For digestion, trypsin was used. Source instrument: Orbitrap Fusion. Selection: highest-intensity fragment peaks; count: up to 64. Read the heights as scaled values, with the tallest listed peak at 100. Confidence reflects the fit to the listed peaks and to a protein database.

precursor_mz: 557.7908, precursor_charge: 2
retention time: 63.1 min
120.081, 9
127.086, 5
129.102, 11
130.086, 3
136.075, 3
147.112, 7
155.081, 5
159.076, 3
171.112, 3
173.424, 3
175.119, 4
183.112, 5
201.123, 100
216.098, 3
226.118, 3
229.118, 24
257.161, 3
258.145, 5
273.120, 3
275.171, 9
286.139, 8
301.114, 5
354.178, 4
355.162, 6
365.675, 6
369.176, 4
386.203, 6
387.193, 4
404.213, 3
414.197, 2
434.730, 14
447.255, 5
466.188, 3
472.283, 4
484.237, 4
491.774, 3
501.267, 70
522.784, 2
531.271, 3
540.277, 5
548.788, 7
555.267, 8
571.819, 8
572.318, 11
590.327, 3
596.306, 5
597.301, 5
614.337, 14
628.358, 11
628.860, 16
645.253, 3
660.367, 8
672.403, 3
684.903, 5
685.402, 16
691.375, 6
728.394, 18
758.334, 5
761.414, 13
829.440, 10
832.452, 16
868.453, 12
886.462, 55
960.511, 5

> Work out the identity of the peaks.
129.102,y1-H2O
130.086,y1-NH3
147.112,y1
159.076,internal GT
171.112,internal LG
201.123,a2
216.098,internal TN
229.118,b2
257.161,y2-H2O
258.145,a3
273.120,internal GTN
275.171,y2
286.139,b3
355.162,internal PEQ
369.176,b4-H2O
386.203,y3-H2O
404.213,y3
434.730,y8-H2O++
484.237,y4-NH3
501.267,y4
548.788,precursor-H2O++
596.306,b6-H2O
728.394,y6
829.440,y7
868.453,y8-H2O
886.462,y8

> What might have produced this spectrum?
1. DLGTNLPEQK - near certain

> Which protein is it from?
Carbamate kinase (ABID13_004129, A0A3E2VQJ2, Enterocloster citroniae), residues 14 to 23; it is shared, with other genes numbering 2.

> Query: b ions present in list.
b2 and b3.

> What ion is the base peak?
It is a2 at m/z 201.123: the first 2 residues (DL), charge 1+, minus CO.

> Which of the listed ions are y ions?
y1, y2, y3, y4, y6, y7 and y8.